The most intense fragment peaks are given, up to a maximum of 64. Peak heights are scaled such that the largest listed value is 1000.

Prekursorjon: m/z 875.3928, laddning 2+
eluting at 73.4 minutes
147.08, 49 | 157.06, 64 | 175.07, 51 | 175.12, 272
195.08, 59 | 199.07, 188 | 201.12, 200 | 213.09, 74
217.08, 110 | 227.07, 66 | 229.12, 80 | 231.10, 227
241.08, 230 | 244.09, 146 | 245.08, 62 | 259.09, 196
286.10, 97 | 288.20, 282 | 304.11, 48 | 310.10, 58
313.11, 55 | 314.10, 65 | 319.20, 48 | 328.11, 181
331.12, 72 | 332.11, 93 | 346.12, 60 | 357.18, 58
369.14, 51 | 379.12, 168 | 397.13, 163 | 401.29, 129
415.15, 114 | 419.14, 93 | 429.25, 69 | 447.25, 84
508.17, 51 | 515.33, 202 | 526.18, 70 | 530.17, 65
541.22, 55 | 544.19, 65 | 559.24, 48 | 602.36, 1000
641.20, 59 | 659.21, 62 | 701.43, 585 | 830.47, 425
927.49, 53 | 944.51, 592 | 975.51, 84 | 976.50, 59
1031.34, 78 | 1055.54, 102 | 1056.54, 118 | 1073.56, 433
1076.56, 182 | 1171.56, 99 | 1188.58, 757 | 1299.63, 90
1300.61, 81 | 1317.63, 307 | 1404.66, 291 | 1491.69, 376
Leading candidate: EESSEDENEVSNILR [0.99]
Modified residues: none
Molecular formula: C69H112N20O33
Calculated mass: 1748.7701 Da
Mass error: +0.6 ppm
Share of listed intensity explained: 79%
Protein: ubiquitinyl hydrolase 1 (Otud4, A0ABK0LA32)
Location: 1013-1027
Observed mass: 1748.771 Da
Order not shown by the fragments: none
What each peak is:
mz,ion
602.36,y5
1188.58,y10
944.51,y8
701.43,y6
1073.56,y9
830.47,y7
1491.69,y13
1317.63,y11
1404.66,y12
288.20,y2
175.12,y1
241.08,b2-H2O
231.10,a2
515.33,y4
259.09,b2
199.07,internal ES-H2O
328.11,b3-H2O
244.09,internal EN
401.29,y3
1056.54,y9-H2O M+1
415.15,b4-H2O
217.08,internal ES
1055.54,y9-H2O
1171.56,y10-NH3
286.10,internal ESS-H2O
332.11,internal SED
419.14,internal SSED
1031.34,b9-H2O
227.07,internal ED-H2O
314.10,internal SED-H2O
157.06,internal SS-H2O
245.08,internal ED
659.21,b6-H2O
346.12,b3
927.49,y8-NH3
175.07,internal SS
147.08,internal SS-CO
304.11,internal ESS
Probable second peptide in the scan: DIQDSLTVSNEVQTAK (2+, m/z 874.44): b2 229.12, y3 319.20, b3 357.18, y4 447.25, b5 559.24, y9 975.51, y10 1076.56

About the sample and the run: The sample was taken from Rattus norvegicus. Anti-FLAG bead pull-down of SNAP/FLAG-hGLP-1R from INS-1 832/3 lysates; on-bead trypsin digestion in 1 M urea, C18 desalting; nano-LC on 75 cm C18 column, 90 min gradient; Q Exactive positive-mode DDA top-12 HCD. Experimental condition: material: beta cell line (insulinoma cells); extract: anti-FLAG co-immunoprecipitate, on-bead tryptic digest. For digestion, trypsin was used. The measurements used Q Exactive as the mass spectrometer and HCD for fragmentation.